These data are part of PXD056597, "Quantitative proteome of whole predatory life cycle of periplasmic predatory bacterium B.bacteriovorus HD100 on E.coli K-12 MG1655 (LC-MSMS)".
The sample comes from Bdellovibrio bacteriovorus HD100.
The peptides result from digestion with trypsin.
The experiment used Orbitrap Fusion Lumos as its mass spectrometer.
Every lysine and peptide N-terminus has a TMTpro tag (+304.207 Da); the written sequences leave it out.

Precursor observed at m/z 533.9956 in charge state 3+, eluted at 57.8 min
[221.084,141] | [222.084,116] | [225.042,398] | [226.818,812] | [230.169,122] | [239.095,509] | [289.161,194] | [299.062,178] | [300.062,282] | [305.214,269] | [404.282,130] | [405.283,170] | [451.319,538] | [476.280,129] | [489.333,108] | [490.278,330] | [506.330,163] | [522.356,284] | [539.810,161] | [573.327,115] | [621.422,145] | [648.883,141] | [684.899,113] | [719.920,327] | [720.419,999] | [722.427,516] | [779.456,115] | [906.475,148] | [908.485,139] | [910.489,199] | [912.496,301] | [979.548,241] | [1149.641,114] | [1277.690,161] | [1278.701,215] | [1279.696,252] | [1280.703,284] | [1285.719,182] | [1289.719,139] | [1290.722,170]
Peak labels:
451.319 y1 +K
522.356 y2 +A
621.422 y3 +V
979.548 b5
490.278 b5^2+
539.810 b6^2+ +V
1149.641 b7 +A
573.327 b2-NH3
305.214 whole tag
Ranking:
  REFIEVAK: very likely
Formula: C61[13C]14H124N14[15N]4O19 | Calculated mass: 1598.9641 Da | Backbone bonds with an ion: 3 of 7 | Source protein: imidazole glycerol-phosphate synthase (hisF, Q6MME3) | Organism: Bdellovibrio bacteriovorus